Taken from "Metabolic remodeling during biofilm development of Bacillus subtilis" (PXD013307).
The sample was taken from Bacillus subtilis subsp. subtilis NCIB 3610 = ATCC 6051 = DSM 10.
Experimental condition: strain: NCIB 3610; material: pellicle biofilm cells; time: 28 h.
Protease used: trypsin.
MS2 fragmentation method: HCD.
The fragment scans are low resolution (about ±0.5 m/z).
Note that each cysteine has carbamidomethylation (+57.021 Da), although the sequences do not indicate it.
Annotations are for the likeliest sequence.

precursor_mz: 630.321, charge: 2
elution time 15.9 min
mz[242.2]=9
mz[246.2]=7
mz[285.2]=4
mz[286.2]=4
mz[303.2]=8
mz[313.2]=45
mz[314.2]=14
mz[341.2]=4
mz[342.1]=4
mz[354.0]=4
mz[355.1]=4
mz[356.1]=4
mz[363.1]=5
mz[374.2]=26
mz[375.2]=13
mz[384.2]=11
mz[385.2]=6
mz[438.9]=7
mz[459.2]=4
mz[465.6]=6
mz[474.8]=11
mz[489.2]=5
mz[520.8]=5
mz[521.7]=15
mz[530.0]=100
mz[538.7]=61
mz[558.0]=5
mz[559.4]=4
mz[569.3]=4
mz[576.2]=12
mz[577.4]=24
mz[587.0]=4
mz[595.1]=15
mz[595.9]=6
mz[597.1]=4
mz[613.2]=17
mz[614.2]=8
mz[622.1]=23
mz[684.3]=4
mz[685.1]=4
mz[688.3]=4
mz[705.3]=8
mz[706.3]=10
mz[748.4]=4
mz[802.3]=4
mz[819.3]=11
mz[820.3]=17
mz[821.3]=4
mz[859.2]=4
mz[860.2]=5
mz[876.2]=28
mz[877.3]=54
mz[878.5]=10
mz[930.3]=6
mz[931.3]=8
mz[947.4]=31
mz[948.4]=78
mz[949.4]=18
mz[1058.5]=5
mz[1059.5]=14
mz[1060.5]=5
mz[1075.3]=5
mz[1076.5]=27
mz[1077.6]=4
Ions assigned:
m/z 303.2: y2
m/z 313.2: b3
m/z 374.2: y3
m/z 384.2: b4
m/z 489.2: y4
m/z 538.7: y10(2+)
m/z 576.2: y5
m/z 684.3: b7
m/z 688.3: y6-NH3
m/z 705.3: y6
m/z 802.3: y7-NH3
m/z 819.3: y7
m/z 859.2: y8-NH3
m/z 876.2: y8
m/z 930.3: y9-NH3
m/z 947.4: y9
m/z 1058.5: y10-NH3
Suggested sequence: ALQAGNESDARK
How sure: confident
Molecular formula: C50H86N18O20 | Intensity explained: 31% | Cleavages seen: 9 of 11 | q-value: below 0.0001 | Protein match: Phage shock protein A homolog (ydjF, P54617) | Taxon: Bacillus subtilis